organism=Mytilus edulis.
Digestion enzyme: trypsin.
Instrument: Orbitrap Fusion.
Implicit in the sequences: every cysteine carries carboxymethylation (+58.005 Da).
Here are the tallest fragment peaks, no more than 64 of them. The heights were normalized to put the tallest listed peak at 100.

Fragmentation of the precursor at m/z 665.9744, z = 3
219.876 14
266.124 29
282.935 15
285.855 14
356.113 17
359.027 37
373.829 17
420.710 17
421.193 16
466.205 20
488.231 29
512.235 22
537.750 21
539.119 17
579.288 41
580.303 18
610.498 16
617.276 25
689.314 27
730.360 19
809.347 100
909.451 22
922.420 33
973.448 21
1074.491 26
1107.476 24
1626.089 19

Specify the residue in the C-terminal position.
Lysine (K)

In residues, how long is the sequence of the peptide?
It has 17 residues.

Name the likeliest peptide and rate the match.
HQEALN[Deamidated]DLTDQLEHM[Oxidation]GK
Confidence in the match: 0.95

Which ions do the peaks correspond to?
488.231 [y4] | 617.276 [y5] | 730.360 [y6] | 973.448 [y8] | 1074.491 [y9] | 537.750 [y9++] | 266.124 [b2] | 466.205 [b4] | 579.288 [b5] | 809.347 [b7] | 922.420 [b8] | 512.235 [b9++] | 420.710 [y7-H2O++] | 421.193 [y7-NH3++] | 909.451 [y8-CH4SO]

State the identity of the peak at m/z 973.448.
m/z 973.448: y8, the last 8 residues (DQLEHMGK), charge 1+.